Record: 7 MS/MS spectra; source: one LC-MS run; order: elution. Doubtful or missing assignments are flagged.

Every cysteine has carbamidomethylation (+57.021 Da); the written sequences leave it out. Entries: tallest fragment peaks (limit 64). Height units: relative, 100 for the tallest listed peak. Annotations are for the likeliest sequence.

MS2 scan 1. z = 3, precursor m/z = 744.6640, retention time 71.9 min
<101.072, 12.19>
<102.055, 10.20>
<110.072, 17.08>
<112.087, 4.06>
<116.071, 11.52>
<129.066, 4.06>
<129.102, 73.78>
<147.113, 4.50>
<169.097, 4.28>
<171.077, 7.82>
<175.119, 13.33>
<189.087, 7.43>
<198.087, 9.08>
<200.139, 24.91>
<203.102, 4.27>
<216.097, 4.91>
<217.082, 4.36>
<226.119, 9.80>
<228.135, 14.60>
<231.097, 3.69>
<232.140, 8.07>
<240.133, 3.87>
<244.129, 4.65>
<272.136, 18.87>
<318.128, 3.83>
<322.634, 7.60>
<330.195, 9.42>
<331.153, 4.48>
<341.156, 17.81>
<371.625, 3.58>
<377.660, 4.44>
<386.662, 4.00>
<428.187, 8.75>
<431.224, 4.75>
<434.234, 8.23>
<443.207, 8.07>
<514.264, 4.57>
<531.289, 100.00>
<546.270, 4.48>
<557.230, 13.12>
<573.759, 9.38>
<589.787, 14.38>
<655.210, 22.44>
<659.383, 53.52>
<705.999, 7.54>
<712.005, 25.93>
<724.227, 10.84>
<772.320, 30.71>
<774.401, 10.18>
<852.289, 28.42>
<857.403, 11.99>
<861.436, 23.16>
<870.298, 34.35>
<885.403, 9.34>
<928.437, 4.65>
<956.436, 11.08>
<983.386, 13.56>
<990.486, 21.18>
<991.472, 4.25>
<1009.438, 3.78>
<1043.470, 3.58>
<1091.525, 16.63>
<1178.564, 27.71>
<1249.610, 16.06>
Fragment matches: 175.119 is y1 +R, 232.140 is y2 +G, 434.234 is y4 +TT, 531.289 is y5 +P, 659.383 is y6 +K, 330.195 is y6²⁺, 861.436 is y8 +SD, 431.224 is y8²⁺, 990.486 is y9 +E, 1091.525 is y10 +T, 546.270 is y10²⁺, 1178.564 is y11 +S, 589.787 is y11²⁺, 1249.610 is y12 +A, 272.136 is b2 +RD, 655.210 is b5 +S(ph)SE, 371.625 is b6²⁺ +S, 870.298 is b7 +Q, 983.386 is b8 +L, 514.264 is y5-NH3, 341.156 is b3-H3PO4, 428.187 is b4-H3PO4, 557.230 is b5-H3PO4, 724.227 is b6-H2O, 322.634 is b6-H3PO4²⁺, 772.320 is b7-H3PO4, 852.289 is b7-H2O, 386.662 is b7-H3PO4²⁺, 885.403 is b8-H3PO4, 443.207 is b8-H3PO4²⁺, 956.436 is b9-H3PO4, 1043.470 is b10-H3PO4, 712.005 is precursor-H3PO4³⁺, 171.077 is int. ST-H2O, 189.087 is int. ST, 198.087 is int. SQ-H2O, 203.102 is int. TT, 216.097 is int. SQ, 217.082 is int. SE, 231.097 is int. TE, 244.129 is int. DK, 318.128 is int. STE, 101.072 is imm. Q, 102.055 is imm. E, 112.087 is imm. R-NH3
ID: RDS(ph)SESQLASTESDKPTTGR (moderate, 75%) or RDSS(ph)ESQLASTESDKPTTGR (very low, 25%)
The site of the modification is ambiguous.
From protein: Protein ARK2N (ARK2N, Q96B23); Position in protein: 64-83; Organism: Homo sapiens

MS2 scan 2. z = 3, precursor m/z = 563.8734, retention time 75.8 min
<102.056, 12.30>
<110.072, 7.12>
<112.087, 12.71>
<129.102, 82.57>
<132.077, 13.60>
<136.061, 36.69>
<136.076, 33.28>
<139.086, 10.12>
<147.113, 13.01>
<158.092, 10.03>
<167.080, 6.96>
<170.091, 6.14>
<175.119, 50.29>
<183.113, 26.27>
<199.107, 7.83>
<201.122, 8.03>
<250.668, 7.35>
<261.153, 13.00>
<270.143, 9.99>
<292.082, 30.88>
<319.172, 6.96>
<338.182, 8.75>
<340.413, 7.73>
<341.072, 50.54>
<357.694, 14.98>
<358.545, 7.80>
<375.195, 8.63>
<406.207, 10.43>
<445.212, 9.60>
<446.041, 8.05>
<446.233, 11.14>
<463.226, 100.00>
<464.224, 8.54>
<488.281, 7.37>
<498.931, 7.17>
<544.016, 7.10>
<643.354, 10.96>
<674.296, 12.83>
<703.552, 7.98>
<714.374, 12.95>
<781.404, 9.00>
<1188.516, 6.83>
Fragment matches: 175.119 is y1 +R, 319.172 is y3 +SG, 406.207 is y4 +S, 463.226 is y5 +G, 158.092 is y1-NH3, 445.212 is y5-H2O, 102.056 is imm. E, 112.087 is imm. R-NH3, 136.076 is imm. Y
ID: KYES(ph)DEDS(ph)LGSSGR (low, 40%) or KY(ph)ES(ph)DEDSLGSSGR (very low, 30%) or KY(ph)ESDEDS(ph)LGSSGR (very low, 15%)
The site of the modification is ambiguous.
From protein: Eukaryotic elongation factor 2 kinase (EEF2K, O00418); Position in protein: 467-480; Organism: Homo sapiens

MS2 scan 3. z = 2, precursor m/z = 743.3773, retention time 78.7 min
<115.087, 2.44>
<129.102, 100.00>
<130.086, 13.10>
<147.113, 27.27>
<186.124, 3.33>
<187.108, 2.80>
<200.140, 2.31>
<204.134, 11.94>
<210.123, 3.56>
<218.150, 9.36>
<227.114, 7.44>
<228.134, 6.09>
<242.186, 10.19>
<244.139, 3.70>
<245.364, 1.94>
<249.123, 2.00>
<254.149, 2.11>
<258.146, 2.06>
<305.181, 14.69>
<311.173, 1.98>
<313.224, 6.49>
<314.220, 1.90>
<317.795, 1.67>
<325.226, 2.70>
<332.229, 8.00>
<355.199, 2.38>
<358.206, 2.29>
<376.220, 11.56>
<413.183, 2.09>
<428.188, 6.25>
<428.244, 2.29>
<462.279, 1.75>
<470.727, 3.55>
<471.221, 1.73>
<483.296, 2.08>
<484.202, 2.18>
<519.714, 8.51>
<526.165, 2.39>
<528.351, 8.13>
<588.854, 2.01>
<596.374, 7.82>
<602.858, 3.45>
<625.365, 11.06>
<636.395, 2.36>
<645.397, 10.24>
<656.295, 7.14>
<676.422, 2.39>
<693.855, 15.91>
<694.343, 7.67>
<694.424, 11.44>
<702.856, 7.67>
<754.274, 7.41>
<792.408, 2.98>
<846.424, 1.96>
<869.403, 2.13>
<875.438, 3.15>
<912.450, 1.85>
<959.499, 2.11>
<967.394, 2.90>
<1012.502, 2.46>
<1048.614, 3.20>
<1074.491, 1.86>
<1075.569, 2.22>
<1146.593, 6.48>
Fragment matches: 147.113 is y1 +K, 204.134 is y2 +G, 332.229 is y3 +K, 528.351 is y5 +PV, 792.408 is y7 +PS(ph), 242.186 is b2 +LK, 313.224 is b3 +A, 129.102 is y1-H2O, 130.086 is y1-NH3, 186.124 is y2-H2O, 187.108 is y2-NH3, 314.220 is y3-H2O, 694.424 is y7-H3PO4, 875.438 is y8-H3PO4, 1146.593 is y11-H3PO4, 596.374 is b6-H3PO4, 519.714 is b9-NH3²⁺, 325.226 is int. PVK
ID: LKATVT(ph)PS(ph)PVKGK (high, 90%) or LKAT(ph)VTPS(ph)PVKGK (very low, 10%)
The site of the modification is ambiguous.
Molecular formula: C60H110N16O23P2; Error: -0.3 ppm; Share of listed intensity explained: 54%; From protein: Nuclear ubiquitous casein and cyclin-dependent kinase substrate 1 (NUCKS1, Q9H1E3); Position in protein: 174-186; Organism: Homo sapiens

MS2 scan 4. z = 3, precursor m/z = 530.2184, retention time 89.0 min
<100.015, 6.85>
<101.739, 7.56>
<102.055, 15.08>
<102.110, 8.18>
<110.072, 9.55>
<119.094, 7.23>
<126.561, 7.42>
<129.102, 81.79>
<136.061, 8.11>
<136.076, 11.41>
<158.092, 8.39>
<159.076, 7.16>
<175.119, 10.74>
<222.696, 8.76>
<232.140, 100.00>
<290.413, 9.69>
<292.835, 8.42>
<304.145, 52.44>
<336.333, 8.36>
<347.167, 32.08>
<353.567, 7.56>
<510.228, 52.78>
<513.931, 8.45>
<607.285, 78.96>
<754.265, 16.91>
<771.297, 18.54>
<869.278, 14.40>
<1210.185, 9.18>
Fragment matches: 175.119 is y1 +R, 232.140 is y2 +G, 347.167 is y3 +D, 510.228 is y4 +Y, 607.285 is y5 +P, 304.145 is y5²⁺, 869.278 is b8, 158.092 is y1-NH3, 771.297 is b8-H3PO4, 136.076 is imm. Y
ID: DNGS(ph)RSGDLPYDGR (low, 55%) or DNGSRS(ph)GDLPYDGR (low, 40%)
The site of the modification is ambiguous.
From protein: Lipolysis-stimulated lipoprotein receptor (LSR, Q86X29); Position in protein: 576-589; Organism: Homo sapiens

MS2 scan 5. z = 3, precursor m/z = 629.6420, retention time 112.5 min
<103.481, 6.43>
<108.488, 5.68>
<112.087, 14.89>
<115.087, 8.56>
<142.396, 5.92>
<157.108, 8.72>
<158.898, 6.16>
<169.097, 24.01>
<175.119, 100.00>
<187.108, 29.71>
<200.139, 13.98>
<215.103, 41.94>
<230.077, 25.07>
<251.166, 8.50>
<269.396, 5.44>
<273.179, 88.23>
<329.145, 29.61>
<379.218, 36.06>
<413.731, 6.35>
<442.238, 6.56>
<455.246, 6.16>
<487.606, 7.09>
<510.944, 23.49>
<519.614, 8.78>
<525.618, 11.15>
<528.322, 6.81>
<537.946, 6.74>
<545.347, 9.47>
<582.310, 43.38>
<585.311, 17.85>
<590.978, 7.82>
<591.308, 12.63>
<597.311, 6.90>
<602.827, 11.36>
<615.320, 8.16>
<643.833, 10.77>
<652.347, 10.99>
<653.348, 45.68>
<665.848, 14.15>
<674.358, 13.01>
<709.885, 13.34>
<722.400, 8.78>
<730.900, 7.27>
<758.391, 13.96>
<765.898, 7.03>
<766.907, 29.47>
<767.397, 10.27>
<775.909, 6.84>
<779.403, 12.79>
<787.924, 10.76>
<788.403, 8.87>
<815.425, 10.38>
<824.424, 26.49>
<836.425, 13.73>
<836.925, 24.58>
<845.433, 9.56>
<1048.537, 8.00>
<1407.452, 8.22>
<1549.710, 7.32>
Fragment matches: 175.119 is y1 +R, 545.347 is y4 +TLR, 273.179 is y4²⁺, 379.218 is y6²⁺ +PD, 215.103 is b2 +VD, 329.145 is b3 +N, 157.108 is y1-H2O, 528.322 is y4-NH3, 413.731 is y7-H3PO4²⁺, 674.358 is y11-H3PO4²⁺, 730.900 is y12-H3PO4²⁺, 787.924 is y13-H3PO4²⁺, 845.433 is y14-H3PO4²⁺, 187.108 is a2, 230.077 is int. DN, 112.087 is imm. R-NH3
ID: VDNLTYRTS(ph)PDTLRR (high, 95%)
Molecular formula: C76H128N25O29P; Error: -0.3 ppm; Share of listed intensity explained: 44%; From protein: Serine/arginine-rich splicing factor 2 (SRSF2, Q01130); Position in protein: 18-32; Organism: Homo sapiens

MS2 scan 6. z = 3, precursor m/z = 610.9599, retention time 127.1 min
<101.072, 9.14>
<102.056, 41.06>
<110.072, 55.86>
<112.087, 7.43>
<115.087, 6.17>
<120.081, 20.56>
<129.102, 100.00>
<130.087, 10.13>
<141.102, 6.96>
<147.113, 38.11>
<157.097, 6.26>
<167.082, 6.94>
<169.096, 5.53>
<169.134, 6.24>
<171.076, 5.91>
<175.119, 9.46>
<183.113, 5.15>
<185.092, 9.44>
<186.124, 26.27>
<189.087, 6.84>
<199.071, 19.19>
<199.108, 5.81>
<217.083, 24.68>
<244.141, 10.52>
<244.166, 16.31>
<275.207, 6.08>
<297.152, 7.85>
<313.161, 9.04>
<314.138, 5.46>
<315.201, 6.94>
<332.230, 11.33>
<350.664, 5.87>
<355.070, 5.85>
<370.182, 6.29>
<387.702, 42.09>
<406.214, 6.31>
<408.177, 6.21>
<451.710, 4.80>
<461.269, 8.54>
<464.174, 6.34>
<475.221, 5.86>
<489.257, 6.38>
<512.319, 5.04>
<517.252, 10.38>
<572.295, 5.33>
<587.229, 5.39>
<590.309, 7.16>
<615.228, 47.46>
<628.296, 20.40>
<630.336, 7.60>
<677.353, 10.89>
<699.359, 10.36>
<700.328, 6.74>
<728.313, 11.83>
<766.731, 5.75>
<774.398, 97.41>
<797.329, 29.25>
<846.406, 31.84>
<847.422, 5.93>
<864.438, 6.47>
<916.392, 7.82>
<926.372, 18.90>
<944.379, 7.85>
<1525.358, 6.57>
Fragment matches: 147.113 is y1 +K, 275.207 is y2 +K, 332.230 is y3 +G, 461.269 is y4 +E, 590.309 is y5 +E, 677.353 is y6 +S, 774.398 is y7 +P, 387.702 is y7²⁺, 244.141 is b2 +RS, 615.228 is b5 +S(ph)GF, 728.313 is b6 +I, 408.177 is b7²⁺ +S, 944.379 is b8 +E, 129.102 is y1-H2O, 130.087 is y1-NH3, 315.201 is y3-NH3, 572.295 is y5-H2O, 313.161 is b3-H3PO4, 370.182 is b4-H3PO4, 517.252 is b5-H3PO4, 630.336 is b6-H3PO4, 797.329 is b7-H2O, 846.406 is b8-H3PO4, 926.372 is b8-H2O, 587.229 is a5, 916.392 is a8, 157.097 is int. PS-CO, 167.082 is int. PS-H2O, 185.092 is int. PS, 186.124 is int. GK, 189.087 is int. SE-CO, 199.071 is int. SE-H2O, 217.083 is int. SE, 628.296 is int. PSEEGK, 102.056 is imm. E, 112.087 is imm. R-NH3, 120.081 is imm. F
ID: RSS(ph)GFISELPSEEGKK (high, 85%) or RS(ph)SGFISELPSEEGKK (very low, 15%)
The site of the modification is ambiguous.
Molecular formula: C75H124N21O30P; Error: +1.0 ppm; Share of listed intensity explained: 76%; From protein: F-actin-uncapping protein LRRC16A (CARMIL1, Q5VZK9); Position in protein: 966-981; Organism: Homo sapiens

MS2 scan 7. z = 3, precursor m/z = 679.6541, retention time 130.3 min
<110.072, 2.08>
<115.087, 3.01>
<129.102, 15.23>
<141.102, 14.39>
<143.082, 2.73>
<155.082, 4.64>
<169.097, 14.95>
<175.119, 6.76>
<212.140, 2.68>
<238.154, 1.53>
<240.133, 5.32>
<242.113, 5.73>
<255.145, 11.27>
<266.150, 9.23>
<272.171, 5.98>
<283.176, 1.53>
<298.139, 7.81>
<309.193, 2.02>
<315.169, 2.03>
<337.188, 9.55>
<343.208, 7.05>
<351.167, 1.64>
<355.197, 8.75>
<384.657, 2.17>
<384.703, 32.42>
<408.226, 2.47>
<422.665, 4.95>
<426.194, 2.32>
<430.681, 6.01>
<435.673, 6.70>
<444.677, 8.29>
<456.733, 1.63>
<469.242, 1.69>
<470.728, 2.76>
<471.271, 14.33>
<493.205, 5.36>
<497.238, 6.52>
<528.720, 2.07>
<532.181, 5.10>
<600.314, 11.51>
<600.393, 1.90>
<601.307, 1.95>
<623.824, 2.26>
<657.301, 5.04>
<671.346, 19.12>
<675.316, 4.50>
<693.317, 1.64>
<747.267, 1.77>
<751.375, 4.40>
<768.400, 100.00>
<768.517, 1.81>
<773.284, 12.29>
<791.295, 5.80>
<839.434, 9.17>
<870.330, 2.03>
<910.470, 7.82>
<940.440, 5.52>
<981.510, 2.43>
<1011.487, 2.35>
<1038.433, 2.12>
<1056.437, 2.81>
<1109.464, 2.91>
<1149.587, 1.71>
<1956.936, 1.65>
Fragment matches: 175.119 is y1 +R, 272.171 is y2 +P, 343.208 is y3 +A, 471.271 is y4 +Q, 600.314 is y5 +E, 671.346 is y6 +A, 768.400 is y7 +P, 384.703 is y7²⁺, 839.434 is y8 +A, 910.470 is y9 +A, 981.510 is y10 +A, 1149.587 is y12 +PA, 623.824 is y13²⁺ +P, 155.082 is b2 +GP, 242.113 is b3 +S, 426.194 is b5 +PS, 791.295 is b8 +S(ph)PT, 1056.437 is b11 +PPA, 255.145 is y2-NH3, 751.375 is y7-NH3, 693.317 is b8-H3PO4, 773.284 is b8-H2O, 870.330 is b9-H2O, 1038.433 is b11-H2O, 1109.464 is b12-H2O, 115.087 is int. AA-CO, 141.102 is int. PA-CO, 143.082 is int. AA, 169.097 is int. PA, 240.133 is int. PAA, 266.150 is int. PPA, 298.139 is int. PAE, 337.188 is int. PPAA, 408.226 is int. PPAAA, 497.238 is int. PAEQA
ID: GPSPSS(ph)PTPPAAAAPAEQAPR (high, 90%) or GPSPSSPT(ph)PPAAAAPAEQAPR (very low, 5%)
The site of the modification is ambiguous.
Molecular formula: C84H134N25O32P; Error: +2.0 ppm; Share of listed intensity explained: 76%; From protein: Glucocorticoid-induced transcript 1 protein (GLCCI1, Q86VQ1); Position in protein: 103-123; Organism: Homo sapiens

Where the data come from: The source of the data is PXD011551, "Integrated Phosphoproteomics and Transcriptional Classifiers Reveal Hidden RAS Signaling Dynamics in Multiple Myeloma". Material from Homo sapiens was analysed. Recorded for this sample: health: multiple myeloma; strain: MM.1S; extract: phosphopeptide enrichment (Fe3+-IMAC). Proteins were subjected to digestion with trypsin. The instrument in this experiment was Q Exactive Plus; ions were fragmented by HCD.